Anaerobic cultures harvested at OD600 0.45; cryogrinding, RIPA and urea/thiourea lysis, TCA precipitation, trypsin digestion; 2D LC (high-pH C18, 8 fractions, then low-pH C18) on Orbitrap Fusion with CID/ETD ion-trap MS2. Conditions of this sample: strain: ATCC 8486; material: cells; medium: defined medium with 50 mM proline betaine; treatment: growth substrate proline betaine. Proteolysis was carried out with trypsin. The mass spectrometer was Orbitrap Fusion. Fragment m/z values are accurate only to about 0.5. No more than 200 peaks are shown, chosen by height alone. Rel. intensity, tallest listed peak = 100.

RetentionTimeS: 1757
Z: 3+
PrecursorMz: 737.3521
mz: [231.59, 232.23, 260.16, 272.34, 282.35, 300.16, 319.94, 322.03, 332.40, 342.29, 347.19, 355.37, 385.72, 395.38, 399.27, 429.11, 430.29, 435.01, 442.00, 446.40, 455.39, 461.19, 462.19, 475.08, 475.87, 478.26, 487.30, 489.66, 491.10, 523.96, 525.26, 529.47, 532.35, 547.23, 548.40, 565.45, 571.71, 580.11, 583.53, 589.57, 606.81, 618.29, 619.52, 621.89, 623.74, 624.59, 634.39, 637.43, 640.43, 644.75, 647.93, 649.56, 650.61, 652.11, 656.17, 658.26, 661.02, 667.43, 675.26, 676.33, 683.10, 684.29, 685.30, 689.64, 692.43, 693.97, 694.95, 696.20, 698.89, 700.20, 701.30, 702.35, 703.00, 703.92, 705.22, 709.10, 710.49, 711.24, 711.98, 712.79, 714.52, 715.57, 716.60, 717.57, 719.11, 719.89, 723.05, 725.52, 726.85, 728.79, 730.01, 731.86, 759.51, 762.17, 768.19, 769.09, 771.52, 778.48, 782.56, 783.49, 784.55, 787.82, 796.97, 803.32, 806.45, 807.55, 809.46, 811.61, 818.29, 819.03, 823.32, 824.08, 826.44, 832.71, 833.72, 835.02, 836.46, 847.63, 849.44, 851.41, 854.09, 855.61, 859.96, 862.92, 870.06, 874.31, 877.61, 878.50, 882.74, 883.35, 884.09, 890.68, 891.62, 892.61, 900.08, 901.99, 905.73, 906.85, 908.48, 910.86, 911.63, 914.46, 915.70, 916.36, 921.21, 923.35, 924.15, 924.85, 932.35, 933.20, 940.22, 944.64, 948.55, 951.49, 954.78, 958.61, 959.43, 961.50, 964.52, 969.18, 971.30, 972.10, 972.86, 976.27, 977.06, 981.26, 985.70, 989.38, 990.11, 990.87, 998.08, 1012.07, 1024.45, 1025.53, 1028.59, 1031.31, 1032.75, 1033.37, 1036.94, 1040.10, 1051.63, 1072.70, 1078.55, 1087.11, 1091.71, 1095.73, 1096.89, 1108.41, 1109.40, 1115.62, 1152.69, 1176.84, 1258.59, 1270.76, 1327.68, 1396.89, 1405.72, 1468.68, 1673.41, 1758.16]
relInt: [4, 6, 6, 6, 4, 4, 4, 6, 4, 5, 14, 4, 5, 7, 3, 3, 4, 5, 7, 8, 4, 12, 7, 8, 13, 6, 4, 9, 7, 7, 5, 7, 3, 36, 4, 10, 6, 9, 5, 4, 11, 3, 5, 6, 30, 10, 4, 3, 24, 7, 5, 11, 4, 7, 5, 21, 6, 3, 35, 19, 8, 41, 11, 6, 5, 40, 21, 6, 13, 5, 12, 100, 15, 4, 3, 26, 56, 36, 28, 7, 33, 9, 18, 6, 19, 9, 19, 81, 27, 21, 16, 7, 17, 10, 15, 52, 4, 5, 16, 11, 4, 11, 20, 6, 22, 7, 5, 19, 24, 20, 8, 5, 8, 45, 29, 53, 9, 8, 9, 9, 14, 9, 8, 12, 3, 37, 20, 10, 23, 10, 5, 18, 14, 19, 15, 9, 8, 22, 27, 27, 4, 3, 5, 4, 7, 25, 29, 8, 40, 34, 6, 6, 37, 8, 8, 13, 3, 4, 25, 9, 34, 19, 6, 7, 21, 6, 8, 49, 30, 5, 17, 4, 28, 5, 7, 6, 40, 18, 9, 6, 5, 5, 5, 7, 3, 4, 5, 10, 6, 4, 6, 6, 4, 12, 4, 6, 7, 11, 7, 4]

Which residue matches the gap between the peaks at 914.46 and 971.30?
Subtraction gives 56.84, which matches the residue mass of glycine (G) (57.02).

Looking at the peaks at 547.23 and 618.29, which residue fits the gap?
For a gap of 71.06, the match is alanine (A), with residue mass 71.04.

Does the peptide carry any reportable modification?
Modified: yes (carbamidomethylation on C6).

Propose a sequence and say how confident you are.
HIVFAC(+57.02)DAGMGSSAMGATVLSK
Confidence: 99%
Runners-up: none close

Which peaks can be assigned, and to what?
989.38 b20++, 832.71 b17++, 684.29 y15++, 1032.75 b21++, 932.35 b19++, 693.97 b14-H2O++, 547.23 y5+, 675.26 y7+, 971.30 b9+, 623.74 b12++, 923.35 b19-H2O++, 964.52 y10+, 882.74 b18++, 806.45 y8+, 658.26 y7-NH3+ or b13-H2O++, 877.61 y9+, 796.97 b16++, 972.10 b9+ M+1, 676.33 y7+ M+1, 703.00 b14++, 768.19 b15++, 347.19 y3+, 787.82 b16-H2O++, 1108.41 y12+, 878.50 y9+ M+1, 1036.94 y21++, 580.11 b11++, 446.40 y4+, 807.55 y8+ M+1, 1109.40 y12+ M+1, 548.40 y5+ M+1, 618.29 y6+, 914.46 b8+

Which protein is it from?
Mannitol-specific phosphotransferase enzyme IIA component (PTZ04_10125, A0ABT5UNT7), residues 373 to 394 (other genes whose proteins hold it: 2).

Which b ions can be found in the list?
b8, b9, b11, b12, b14, b15, b16, b17, b18, b19, b20 and b21.

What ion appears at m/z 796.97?
Assignment for m/z 796.97: b16++, i.e. the first 16 residues (HIVFACDAGMGSSAMG), charge 2+.

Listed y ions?
y3, y4, y5, y6, y7, y8, y9, y10, y12, y15 and y21.